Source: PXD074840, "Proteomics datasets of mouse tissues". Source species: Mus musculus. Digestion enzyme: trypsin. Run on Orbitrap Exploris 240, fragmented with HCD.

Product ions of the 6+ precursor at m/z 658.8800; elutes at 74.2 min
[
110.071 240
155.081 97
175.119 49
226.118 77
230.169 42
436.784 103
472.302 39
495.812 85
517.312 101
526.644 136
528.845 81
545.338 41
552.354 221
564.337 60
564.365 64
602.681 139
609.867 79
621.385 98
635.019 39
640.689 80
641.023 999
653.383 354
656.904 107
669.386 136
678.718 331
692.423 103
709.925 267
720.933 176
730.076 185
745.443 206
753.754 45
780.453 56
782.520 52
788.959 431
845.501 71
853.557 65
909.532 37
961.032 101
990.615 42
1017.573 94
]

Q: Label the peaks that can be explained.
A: y1+ +R = 175.119 | y4+ +HK(+229.16)L = 782.520 | y5+ +A = 853.557 | y6+ +H = 990.615 | y6++ = 495.812 | y7++ +L = 552.354 | y8++ +D = 609.867 | y9++ +S = 653.383 | y10++ +L = 709.925 | y11++ +A = 745.443 | y12++ +S = 788.959 | y13++ +L = 845.501 | y15++ +GA = 909.532 | b4++ = 436.784 | b5++ +A = 472.302 | b6++ +L = 528.845 | b7++ +A = 564.365 | b8++ +N = 621.385 | b9++ +A = 656.904 | b10++ +A = 692.423 | b11++ +G = 720.933 | b12+++ +H = 526.644 | b13+++ +L = 564.337 | b14+++ +D = 602.681 | b15++ +D = 961.032 | b15+++ = 641.023 | b16++ +L = 1017.573 | b16+++ = 678.718 | b18+++ +PG = 730.076 | b19+++ +A = 753.754 | b12-H2O++ = 780.453 | internal PG = 155.081 | internal PGA = 226.118 | immonium H = 110.071 | cleaved tag = 230.169

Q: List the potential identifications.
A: (+229.16)-K(+229.16)VADALANAAGHLDDLPGALSALSDLHAHK(+229.16)LR
Probability correct: 0.99
Other possibilities: -

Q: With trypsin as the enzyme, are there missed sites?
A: 2; cleavage was missed after K1 and K30.

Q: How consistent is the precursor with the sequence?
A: Theory gives m/z 658.8792; the error is then +1.3 ppm.

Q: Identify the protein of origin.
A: Alpha globin 1 (Hba-a1, Q91VB8), residues 62 to 93; the same sequence is also encoded elsewhere (other genes: 5).